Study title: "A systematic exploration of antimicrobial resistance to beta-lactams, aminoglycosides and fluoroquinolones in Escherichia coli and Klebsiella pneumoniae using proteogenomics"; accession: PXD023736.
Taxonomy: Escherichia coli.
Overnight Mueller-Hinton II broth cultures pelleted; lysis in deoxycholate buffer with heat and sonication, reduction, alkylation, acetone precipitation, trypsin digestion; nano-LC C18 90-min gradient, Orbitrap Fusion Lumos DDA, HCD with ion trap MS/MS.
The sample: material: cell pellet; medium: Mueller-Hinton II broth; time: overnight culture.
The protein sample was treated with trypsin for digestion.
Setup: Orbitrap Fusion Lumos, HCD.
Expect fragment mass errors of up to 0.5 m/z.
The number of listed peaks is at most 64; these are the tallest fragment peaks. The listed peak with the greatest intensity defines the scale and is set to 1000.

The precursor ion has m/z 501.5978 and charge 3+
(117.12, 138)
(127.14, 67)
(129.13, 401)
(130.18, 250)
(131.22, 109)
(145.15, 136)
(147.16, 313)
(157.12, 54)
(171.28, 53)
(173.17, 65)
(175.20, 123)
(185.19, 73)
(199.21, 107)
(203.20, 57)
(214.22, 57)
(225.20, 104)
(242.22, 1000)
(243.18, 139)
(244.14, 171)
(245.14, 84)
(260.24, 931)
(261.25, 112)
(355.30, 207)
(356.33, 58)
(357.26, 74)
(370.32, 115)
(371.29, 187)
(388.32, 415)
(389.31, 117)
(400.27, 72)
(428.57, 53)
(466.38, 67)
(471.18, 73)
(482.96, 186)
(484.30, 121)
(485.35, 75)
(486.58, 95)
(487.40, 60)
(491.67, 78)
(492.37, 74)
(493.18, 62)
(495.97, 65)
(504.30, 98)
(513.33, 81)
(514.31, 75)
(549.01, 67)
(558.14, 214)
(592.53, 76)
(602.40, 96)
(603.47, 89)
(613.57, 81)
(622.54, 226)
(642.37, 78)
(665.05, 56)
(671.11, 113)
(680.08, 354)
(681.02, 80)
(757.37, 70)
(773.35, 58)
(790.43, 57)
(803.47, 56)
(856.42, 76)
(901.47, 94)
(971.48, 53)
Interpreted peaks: a2 (117.12), b2-H2O (127.14), y1-H2O (129.13), b2 (145.15), y1 (147.16), y2-H2O (242.22), y2 (260.24), y4-H2O (370.32), y4-NH3 (371.29), y4 (388.32), y4 iso1 (389.31), y13 3+ (482.96), b5-H2O (484.30), y10 2+ (558.14), y6 (602.40), b12-H2O 2+ or y11-H2O 2+ (613.57), y11 2+ or b12 2+ (622.54), y12-H2O 2+ (671.11), y12 2+ (680.08), b7 (773.35), b8 (901.47)
Peptide: GSDELRDKVN(deam)GALK
Confidence in the match: probable
Not ruled out: none found
Modified residues: deamidation on N10; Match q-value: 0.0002